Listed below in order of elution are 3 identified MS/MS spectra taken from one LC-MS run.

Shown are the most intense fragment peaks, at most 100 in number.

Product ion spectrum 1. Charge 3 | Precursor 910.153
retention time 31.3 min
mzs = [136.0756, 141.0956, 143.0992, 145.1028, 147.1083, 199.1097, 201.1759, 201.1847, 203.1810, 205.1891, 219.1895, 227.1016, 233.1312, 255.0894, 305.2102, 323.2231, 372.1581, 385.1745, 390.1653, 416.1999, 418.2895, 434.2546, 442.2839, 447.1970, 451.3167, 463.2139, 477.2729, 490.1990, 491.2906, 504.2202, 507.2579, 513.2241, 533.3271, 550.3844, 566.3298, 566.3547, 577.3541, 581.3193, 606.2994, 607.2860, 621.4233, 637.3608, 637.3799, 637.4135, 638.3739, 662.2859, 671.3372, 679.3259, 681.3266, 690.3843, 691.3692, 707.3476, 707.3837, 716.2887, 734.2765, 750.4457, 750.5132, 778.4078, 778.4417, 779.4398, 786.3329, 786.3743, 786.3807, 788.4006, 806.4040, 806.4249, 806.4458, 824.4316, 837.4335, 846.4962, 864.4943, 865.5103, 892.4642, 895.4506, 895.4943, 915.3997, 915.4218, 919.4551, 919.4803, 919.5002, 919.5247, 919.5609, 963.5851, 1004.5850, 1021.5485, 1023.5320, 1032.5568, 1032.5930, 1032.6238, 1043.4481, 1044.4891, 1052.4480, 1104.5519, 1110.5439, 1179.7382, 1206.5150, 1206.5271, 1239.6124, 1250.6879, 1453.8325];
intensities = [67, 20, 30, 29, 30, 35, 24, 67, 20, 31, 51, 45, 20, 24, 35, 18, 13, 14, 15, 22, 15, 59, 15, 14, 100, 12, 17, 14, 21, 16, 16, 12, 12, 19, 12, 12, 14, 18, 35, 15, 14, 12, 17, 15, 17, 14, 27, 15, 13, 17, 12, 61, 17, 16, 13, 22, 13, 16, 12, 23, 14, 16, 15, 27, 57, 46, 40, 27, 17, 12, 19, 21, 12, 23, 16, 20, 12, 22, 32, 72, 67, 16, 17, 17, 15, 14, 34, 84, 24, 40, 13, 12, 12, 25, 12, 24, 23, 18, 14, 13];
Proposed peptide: [iTRAQ8plex]-EGDTVLLPEYGGTEVNLADK[iTRAQ8plex], very high, 99%
Modified residues: an iTRAQ 8-plex tag on the N-terminus and an iTRAQ 8-plex tag on K20
Bond coverage: 12 of 19
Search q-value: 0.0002
Protein match: Protein groES (Ahy_A10g047357, A0A445B2D9)
Residues: 62-81
Observed mass: 2727.437 Da
Assignments: 136.0756 immonium Y; 305.2102 cleaved tag; 390.1653 PEY internal; 434.2546 b(1); 451.3167 y(1); 566.3547 y(2); 606.2994 b(3); 637.3799 y(3); 707.3476 b(4); 788.4006 b(5)-18; 806.4249 b(5); 846.4962 y(5)-18; 864.4943 y(5); 919.5002 b(6); 963.5851 y(6); 1004.5850 a(7); 1032.5930 b(7); 1250.6879 y(9)

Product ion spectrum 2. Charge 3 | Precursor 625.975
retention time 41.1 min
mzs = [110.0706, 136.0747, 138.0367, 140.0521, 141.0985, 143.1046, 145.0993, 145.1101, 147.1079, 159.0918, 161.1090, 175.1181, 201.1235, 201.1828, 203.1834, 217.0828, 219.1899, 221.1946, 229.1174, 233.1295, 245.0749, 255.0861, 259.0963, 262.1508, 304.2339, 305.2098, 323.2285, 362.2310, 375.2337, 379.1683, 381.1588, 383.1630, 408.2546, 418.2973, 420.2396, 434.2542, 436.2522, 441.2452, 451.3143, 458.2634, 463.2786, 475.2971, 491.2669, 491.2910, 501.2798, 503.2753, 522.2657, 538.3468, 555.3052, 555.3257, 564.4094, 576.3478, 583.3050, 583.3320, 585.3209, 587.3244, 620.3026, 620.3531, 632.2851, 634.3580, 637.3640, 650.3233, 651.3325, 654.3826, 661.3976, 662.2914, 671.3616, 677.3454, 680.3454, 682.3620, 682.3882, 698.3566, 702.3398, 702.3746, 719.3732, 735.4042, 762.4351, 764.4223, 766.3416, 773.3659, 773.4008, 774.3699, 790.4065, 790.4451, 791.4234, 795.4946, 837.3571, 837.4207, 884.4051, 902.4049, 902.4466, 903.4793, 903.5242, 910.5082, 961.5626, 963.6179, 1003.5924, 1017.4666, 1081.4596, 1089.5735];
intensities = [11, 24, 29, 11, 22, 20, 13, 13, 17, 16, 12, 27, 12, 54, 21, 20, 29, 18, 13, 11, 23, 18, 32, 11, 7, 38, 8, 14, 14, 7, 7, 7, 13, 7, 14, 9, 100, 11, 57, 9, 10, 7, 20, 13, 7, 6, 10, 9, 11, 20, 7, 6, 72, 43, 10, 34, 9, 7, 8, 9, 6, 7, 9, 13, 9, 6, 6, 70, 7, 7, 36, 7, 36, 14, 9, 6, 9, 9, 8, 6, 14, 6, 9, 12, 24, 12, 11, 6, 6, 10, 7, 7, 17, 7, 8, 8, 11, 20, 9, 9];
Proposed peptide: [iTRAQ8plex]-MFVLDEADEM[Oxidation]LSR, very high, 99%
Modified residues: an iTRAQ 8-plex tag on the N-terminus and oxidation on M10
Bond coverage: 10 of 12
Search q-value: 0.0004
Observed mass: 1874.903 Da
Assignments: 175.1181 y(1); 262.1508 y(2); 305.2098 cleaved tag; 375.2337 y(3); 408.2546 a(1); 436.2522 b(1); 522.2657 y(4); 555.3257 a(2); 583.3320 b(2); 620.3026 precursor-17(3+); 654.3826 a(3); 682.3882 b(3); 702.3398 y(6)-64; 766.3416 y(6); 910.5082 b(5); 1081.4596 y(9)

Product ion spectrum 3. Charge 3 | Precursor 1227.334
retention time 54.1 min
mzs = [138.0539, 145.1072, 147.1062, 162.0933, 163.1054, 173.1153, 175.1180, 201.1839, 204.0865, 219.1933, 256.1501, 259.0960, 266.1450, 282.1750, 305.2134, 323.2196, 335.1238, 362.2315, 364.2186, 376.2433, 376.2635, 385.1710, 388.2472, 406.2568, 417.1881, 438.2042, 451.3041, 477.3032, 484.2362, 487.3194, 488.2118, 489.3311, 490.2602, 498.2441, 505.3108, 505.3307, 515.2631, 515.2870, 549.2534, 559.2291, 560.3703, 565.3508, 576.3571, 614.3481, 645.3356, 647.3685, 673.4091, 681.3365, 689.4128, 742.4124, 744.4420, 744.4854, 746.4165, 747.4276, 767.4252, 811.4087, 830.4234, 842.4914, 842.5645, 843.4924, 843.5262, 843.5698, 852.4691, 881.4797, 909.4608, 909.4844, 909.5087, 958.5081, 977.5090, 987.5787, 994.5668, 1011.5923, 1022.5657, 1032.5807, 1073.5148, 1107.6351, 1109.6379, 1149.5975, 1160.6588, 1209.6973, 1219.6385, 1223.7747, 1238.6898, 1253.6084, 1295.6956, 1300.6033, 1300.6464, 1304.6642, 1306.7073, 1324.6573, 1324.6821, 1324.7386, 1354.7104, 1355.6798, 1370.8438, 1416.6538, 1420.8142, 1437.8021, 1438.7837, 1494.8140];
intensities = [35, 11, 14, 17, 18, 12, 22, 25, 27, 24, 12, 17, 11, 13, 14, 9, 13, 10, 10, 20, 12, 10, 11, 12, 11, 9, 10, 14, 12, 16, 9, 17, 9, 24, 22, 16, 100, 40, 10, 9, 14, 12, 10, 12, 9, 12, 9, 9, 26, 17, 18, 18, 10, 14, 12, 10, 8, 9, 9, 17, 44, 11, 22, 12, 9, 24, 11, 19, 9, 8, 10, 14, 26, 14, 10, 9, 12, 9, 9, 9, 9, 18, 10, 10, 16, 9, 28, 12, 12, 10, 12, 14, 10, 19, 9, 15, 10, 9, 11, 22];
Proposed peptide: [iTRAQ8plex]-TVPAAVPAIVFLSGGQSEEEATLNLNAMNK[iTRAQ8plex], high, 90%
Modified residues: an iTRAQ 8-plex tag on the N-terminus and an iTRAQ 8-plex tag on K30
Bond coverage: 11 of 29
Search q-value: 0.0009
Observed mass: 3678.980 Da
Assignments: 305.2134 cleaved tag; 406.2568 b(1); 487.3194 b(2)-18; 505.3307 b(2); 565.3508 y(2); 673.4091 b(4); 744.4420 b(5); 767.4252 y(4); 843.5262 b(6); 881.4797 y(5); 994.5668 y(6); 1223.7747 b(10); 1370.8438 b(11)

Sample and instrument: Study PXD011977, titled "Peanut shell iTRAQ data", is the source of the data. Sample from Arachis hypogaea. Recorded for this sample: run type: fraction series; material: shell; extract: high-pH reversed-phase peptide fraction; itraq channels: mixed treatment conditions. Peptides were produced with trypsin as the protease. Measurements were performed with TripleTOF 5600 as the instrument.